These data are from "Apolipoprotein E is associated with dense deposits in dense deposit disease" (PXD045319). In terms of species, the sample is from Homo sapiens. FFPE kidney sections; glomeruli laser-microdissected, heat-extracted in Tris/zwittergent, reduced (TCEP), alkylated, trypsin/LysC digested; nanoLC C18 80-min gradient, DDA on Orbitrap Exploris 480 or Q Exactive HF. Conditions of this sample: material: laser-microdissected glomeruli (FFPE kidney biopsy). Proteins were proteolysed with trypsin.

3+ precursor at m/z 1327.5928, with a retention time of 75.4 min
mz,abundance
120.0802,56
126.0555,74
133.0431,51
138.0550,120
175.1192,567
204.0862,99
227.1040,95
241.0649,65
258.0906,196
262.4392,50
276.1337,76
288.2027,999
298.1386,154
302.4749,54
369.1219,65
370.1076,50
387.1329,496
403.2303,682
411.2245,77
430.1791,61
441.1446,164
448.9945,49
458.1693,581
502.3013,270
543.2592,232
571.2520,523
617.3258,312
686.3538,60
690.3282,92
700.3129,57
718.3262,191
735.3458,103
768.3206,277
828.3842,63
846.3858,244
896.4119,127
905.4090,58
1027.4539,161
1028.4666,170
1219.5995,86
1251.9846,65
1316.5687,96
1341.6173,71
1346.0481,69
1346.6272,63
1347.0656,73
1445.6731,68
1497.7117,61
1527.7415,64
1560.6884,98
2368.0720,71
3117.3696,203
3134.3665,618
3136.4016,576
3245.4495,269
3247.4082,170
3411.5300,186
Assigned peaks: 175.1192 y1 +R; 288.2027 y2 +I; 403.2303 y3 +D; 502.3013 y4 +V; 617.3258 y5 +D; 768.3206 y6 +C[+47.9847]; 896.4119 y7 +K; 1027.4539 y8 +M; 1341.6173 y11 +NSI; 258.0906 b2 +C[+57.0215]P; 387.1329 b3 +E; 458.1693 b4 +A; 571.2520 b5 +L; 718.3262 b6 +F; 846.3858 b7 +Q; 3117.3696 y27-H2O; 3245.4495 y28-H2O; 369.1219 b3-H2O; 700.3129 b6-H2O; 133.0431 a1; 430.1791 a4; 543.2592 a5; 690.3282 a6; 227.1040 int(PE); 276.1337 int(FQ); 298.1386 int(PEA); 411.2245 int(PEAL); 686.3538 int(PEALFQ); 120.0802 imm F
Best match: C[+57.0215]PEALFQPSFLGMESC[+57.0215]GIHETTFNSIMKC[+47.9847]DVDIR
Chance of being right: 0.40
Neutral mass: 3979.757 Da